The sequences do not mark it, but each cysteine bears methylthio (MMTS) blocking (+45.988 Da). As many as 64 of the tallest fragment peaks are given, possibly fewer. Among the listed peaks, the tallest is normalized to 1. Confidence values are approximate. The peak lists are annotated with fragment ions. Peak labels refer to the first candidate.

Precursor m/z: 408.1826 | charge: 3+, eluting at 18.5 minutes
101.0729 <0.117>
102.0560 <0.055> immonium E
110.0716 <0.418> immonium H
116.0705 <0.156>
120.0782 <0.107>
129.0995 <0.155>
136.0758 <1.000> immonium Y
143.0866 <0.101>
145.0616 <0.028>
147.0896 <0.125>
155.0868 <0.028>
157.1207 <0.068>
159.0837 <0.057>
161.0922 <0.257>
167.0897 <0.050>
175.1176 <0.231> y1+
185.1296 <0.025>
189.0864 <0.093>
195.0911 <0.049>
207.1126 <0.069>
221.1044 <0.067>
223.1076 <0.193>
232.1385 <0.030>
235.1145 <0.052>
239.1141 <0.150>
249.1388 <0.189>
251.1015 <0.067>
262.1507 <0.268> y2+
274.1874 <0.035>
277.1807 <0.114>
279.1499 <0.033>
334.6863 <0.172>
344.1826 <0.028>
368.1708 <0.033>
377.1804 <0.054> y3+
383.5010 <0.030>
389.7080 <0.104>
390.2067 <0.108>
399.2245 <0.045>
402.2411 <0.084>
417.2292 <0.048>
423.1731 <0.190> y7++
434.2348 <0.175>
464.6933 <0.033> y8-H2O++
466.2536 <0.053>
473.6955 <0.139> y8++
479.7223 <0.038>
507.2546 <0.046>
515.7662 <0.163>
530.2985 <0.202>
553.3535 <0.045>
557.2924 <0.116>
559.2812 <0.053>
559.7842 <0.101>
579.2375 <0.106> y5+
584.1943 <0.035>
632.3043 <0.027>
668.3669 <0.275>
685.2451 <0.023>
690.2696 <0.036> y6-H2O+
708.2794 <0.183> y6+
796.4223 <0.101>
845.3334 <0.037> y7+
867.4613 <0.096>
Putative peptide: YITHESDDSR (confident, 99%)
Modified residues: none
Formula: C50H75N15O21
Share of listed intensity explained: 37%
Cleavages seen: 7 of 9
Source protein: Serine/threonine-protein kinase (PRKD1, A0A8V0XU91)
Neutral mass: 1221.526 Da
Stretches of unproven order: Y1-I2, S6-D7

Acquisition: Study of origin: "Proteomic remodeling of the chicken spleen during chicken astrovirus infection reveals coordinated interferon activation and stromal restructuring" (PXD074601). Taxon: Gallus gallus. The study asks how chicken astrovirus infection, linked to white chick syndrome, changes the spleen proteome. Twenty-one-day-old specific-pathogen-free White Leghorn chickens were orally infected with the virus or given PBS, and spleens taken 4 days later were compared by label-free quantitative proteomics and integrated with earlier RNA-seq data. The sample: strain: specific-pathogen-free White Leghorn; material: spleen; time: 4 days post-infection. The sample was digested using trypsin. Tandem mass spectra were obtained on Q Exactive.